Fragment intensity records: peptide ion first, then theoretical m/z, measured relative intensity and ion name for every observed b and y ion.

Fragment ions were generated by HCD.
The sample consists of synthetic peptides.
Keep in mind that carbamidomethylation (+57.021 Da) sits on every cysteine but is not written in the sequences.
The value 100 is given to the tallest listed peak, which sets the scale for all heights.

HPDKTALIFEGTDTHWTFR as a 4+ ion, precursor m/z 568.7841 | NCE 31
175.1190	16	y1
235.1190	20	b2
283.1452	1	y6+++
290.1479	3	b5++
305.1608	1	y4++
322.1874	12	y2
325.6665	5	b6++
350.1459	3	b3
373.6903	24	y5++
382.2085	22	b7++
423.2350	32	y3
424.2141	35	y6++
438.7505	11	b8++
466.2142	5	y11+++
478.2408	3	b4
481.7276	6	y7++
512.2847	2	b9++
532.2514	8	y8++
560.7621	82	y9++
565.2826	1	y14+++
576.8060	1	b10++
579.2885	4	b5
609.3143	71	y4
625.2834	49	y10++
650.3256	12	b6
698.8177	100	y11++
713.3541	10	b13++
746.3733	32	y5
755.3597	19	y12++
763.4097	26	b7
811.9017	4	y13++
847.4203	18	y14++
847.4210	18	y6
876.4938	10	b8
962.4479	13	y7
1063.4956	6	y8
1120.5171	24	y9
1249.5596	8	y10
1396.6281	4	y11

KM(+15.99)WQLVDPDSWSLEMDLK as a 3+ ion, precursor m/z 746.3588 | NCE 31
147.1128	64	y1
260.1969	42	y2
276.1376	13	b2
506.2643	31	y4
590.2755	23	b4
635.3069	33	y5
660.8107	42	y11++
703.3596	51	b5
748.3909	40	y6
802.4280	29	b6
835.4230	100	y7
866.4060	12	b14++
917.4550	48	b7
1014.5077	12	b8
1021.5023	30	y8
1108.5343	35	y9
1216.5667	11	b10
1223.5613	12	y10
1320.6140	22	y11
1435.6410	14	y12

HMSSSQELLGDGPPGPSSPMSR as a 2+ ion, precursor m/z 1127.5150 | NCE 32
175.1190	5	y1
262.1510	3	y2
269.1067	47	b2
356.1387	8	b3
443.1707	4	b4
490.2442	14	y4
530.2028	4	b5
577.2762	6	y5
658.2614	7	b6
664.3083	2	y6
761.3610	10	y7
787.3040	17	b7
818.3825	6	y8
900.3880	19	b8
915.4353	12	y9
1012.4880	22	y10
1013.4720	24	b9
1069.5095	100	y11
1070.4935	35	b10
1184.5365	8	y12
1185.5205	29	b11
1241.5579	35	y13
1242.5419	19	b12
1339.5947	2	b13
1354.6420	16	y14
1467.7261	11	y15
1493.6689	3	b15
1596.7687	6	y16
1677.7537	1	b17
1724.8273	3	y17
1764.7858	1	b18
1811.8593	3	y18
1898.8912	3	y19
1985.9233	11	y20

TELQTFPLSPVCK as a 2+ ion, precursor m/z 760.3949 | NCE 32
147.1128	3	y1
231.0975	62	b2
307.1435	27	y2
344.1816	14	b3
400.7204	6	y7++
406.2119	3	y3
472.2402	5	b4
474.2546	1	y8++
503.2646	65	y4
573.2878	3	b5
590.2966	30	y5
703.3807	6	y6
720.3563	1	b6
800.4335	100	y7
947.5019	32	y8
1048.5496	32	y9
1176.6082	8	y10
1289.6923	5	y11

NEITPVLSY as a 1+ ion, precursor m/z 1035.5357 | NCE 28
182.0812	2	y1
244.0928	25	b2
269.1132	4	y2
357.1768	29	b3
382.1973	14	y3
458.2245	44	b4
481.2657	1	y4
555.2773	7	b5
578.3184	100	y5
654.3457	13	b6
679.3661	21	y6
767.4298	10	b7
792.4502	1	y7
854.4618	5	b8

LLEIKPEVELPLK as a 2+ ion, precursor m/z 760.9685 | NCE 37
147.1128	27	y1
227.1754	100	b2
260.1969	16	y2
356.2180	76	b3
357.2496	74	y3
462.7737	5	y8++
469.3021	6	b4
470.3337	22	y4
526.3054	1	b9++
526.8212	5	y9++
597.3970	1	b5
599.3763	7	y5
647.8845	1	y11++
694.4498	2	b6
698.4447	7	y6
704.4265	1	y12++
823.4924	1	b7
827.4873	4	y7
922.5608	2	b8
924.5400	49	y8
1051.6034	9	b9
1052.6350	15	y9
1164.6875	4	b10
1165.7191	6	y10
1294.7617	3	y11

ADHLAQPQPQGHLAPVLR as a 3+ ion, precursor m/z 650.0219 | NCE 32
175.1190	13	y1
324.1302	97	b3
367.1850	3	b7++
403.2558	10	y7++
431.7665	7	y8++
437.2143	35	b4
484.3242	32	y4
495.7958	2	y9++
508.2514	32	b5
544.3222	100	y10++
555.3613	41	y5
636.3100	53	b6
640.8102	8	b12++
656.8779	59	y12++
668.4454	37	y6
733.3628	5	b7
756.4257	16	y14++
805.5043	14	y7
812.9677	9	y15++
861.4213	12	b8
862.5258	35	y8
990.5844	10	y9
1087.6371	87	y10
1143.5542	2	b11
1215.6957	2	y11
1312.7484	17	y12

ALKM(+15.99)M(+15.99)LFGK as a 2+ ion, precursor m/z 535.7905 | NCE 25
147.1128	52	y1
185.1284	16	b2
204.1343	33	y2
313.2234	5	b3
351.2027	16	y3
443.7299	100	y7++
460.2588	3	b4
464.2867	5	y4
500.2719	35	y8++
607.2942	3	b5
611.3221	8	y5
720.3783	7	b6
758.3575	32	y6
867.4467	11	b7
886.4525	29	y7
924.4681	22	b8